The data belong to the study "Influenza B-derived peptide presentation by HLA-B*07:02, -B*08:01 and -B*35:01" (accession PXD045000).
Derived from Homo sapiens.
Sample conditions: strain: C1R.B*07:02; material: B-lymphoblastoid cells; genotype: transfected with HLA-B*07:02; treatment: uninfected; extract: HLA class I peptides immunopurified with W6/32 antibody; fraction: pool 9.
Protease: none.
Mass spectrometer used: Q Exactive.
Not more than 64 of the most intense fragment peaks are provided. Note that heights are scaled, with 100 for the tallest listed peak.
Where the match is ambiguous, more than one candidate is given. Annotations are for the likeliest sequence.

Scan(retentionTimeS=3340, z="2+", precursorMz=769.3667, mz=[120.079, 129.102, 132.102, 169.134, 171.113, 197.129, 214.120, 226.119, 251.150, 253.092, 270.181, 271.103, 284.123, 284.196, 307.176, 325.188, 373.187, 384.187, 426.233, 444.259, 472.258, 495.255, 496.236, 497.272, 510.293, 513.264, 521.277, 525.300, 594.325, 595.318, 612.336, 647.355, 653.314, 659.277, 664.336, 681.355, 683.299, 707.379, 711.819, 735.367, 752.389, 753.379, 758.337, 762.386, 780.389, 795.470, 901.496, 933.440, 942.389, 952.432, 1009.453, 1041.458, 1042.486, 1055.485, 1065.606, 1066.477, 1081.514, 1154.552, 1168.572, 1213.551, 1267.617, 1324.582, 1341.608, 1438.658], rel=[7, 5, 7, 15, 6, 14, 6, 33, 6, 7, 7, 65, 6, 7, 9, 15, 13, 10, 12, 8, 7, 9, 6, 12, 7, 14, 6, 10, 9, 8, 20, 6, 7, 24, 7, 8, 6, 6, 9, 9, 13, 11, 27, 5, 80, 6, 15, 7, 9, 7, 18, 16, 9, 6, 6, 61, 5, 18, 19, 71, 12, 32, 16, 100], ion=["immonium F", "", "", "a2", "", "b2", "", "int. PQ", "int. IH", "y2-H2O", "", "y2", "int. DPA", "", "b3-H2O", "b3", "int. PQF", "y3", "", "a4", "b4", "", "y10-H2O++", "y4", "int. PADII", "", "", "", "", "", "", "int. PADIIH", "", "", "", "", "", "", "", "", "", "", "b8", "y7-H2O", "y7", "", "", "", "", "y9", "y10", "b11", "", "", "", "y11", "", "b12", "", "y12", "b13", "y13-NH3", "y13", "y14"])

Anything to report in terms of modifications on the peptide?
No reportable modification.

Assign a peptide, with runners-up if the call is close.
VPQFGGGDPADIIHD
How sure: 99%
Other possibilities: n/a

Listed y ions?
y2, y3, y4, y7, y9, y10, y11, y12, y13 and y14.